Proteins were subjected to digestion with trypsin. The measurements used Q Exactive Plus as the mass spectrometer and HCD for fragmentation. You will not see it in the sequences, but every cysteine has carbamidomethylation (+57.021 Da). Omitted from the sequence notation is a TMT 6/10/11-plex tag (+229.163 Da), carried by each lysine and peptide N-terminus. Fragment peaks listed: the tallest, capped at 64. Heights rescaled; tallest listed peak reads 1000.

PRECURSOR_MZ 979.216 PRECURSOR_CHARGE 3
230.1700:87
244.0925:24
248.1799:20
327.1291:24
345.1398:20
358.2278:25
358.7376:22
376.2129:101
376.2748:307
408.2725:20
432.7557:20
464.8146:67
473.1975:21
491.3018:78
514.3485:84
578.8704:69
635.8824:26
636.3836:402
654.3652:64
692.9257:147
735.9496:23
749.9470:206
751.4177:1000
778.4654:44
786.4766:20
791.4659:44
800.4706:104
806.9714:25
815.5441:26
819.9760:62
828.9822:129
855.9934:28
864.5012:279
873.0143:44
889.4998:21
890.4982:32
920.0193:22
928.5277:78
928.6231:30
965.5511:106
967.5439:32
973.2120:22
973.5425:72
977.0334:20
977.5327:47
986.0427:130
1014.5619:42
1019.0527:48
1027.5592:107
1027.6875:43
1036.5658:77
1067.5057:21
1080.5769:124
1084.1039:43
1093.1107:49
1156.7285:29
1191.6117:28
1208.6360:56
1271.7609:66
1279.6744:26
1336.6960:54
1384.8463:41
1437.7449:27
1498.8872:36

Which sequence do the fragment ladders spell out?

The precursor at m/z 979.216, charge 3+, has a neutral mass of 2934.626 Da.

Reading the y ions from the C-terminus, with water plus a proton (19.018) as the start:
y1 376.2748: +357.2570 = K(+229.16)
y2 491.3018: +115.0270 = D
y3 654.3652: +163.0634 = Y
y4 751.4177: +97.0525 = P
y5 864.5012: +113.0835 = L/I
y6 965.5511: +101.0499 = T
y7 1080.5769: +115.0258 = D
y8 1208.6360: +128.0591 = Q
y9 1279.6744: +71.0384 = A
y10 1336.6960: +57.0216 = G
y11 1437.7449: +101.0489 = T
Final y -> MH+: 1497.89 = a gap that this step does not resolve

For the b series, read from the N-terminus and start from a proton (1.007):
b(n) 815.5441: +814.5368 = a gap that this step does not resolve
b(n) 928.6231: +113.0790 = L/I
b(n) 1027.6875: +99.0644 = V
b(n) 1156.7285: +129.0410 = E
b(n) 1271.7609: +115.0324 = D
b(n) 1384.8463: +113.0854 = L/I
b(n) 1498.8872: +114.0409 = N

Result: [814.5368]LVEDLNTGAQDTLPYDK, incomplete where a mass is shown. Each L may be isoleucine.

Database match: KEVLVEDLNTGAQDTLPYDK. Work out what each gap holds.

- [TMT6plex]-K[TMT6plex]EV: calculated 814.532, observed 814.5368
The peptide's calculated mass is 2934.616 Da.

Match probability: 0.99
What each peak is: y1 = 376.2748, y2 = 491.3018, y3 = 654.3652, y4 = 751.4177, y4(2+) = 376.2129, y5 = 864.5012, y5(2+) = 432.7557, y6 = 965.5511, y7 = 1080.5769, y8 = 1208.6360, y9 = 1279.6744, y10 = 1336.6960, y11 = 1437.7449, b2(2+) = 358.7376, b3 = 815.5441, b3(2+) = 408.2725, b4 = 928.6231, b4(2+) = 464.8146, b5 = 1027.6875, b5(2+) = 514.3485, b6 = 1156.7285, b6(2+) = 578.8704, b7 = 1271.7609, b7(2+) = 636.3836, b8 = 1384.8463, b8(2+) = 692.9257, b9 = 1498.8872, b9(2+) = 749.9470, b10(2+) = 800.4706, b11(2+) = 828.9822, b13(2+) = 928.5277, b14(2+) = 986.0427, b15(2+) = 1036.5658, b16(2+) = 1093.1107, y8-NH3 = 1191.6117, b10-H2O(2+) = 791.4659, b11-H2O(2+) = 819.9760, b12-NH3(2+) = 855.9934, b13-NH3(2+) = 920.0193, b14-H2O(2+) = 977.0334, b14-NH3(2+) = 977.5327, b15-H2O(2+) = 1027.5592, b16-H2O(2+) = 1084.1039, prec-H2O(3+) = 973.2120, prec-NH3(3+) = 973.5425, internal QD = 244.0925, internal QDT-H2O = 327.1291, internal QDT = 345.1398, intact tag = 230.1700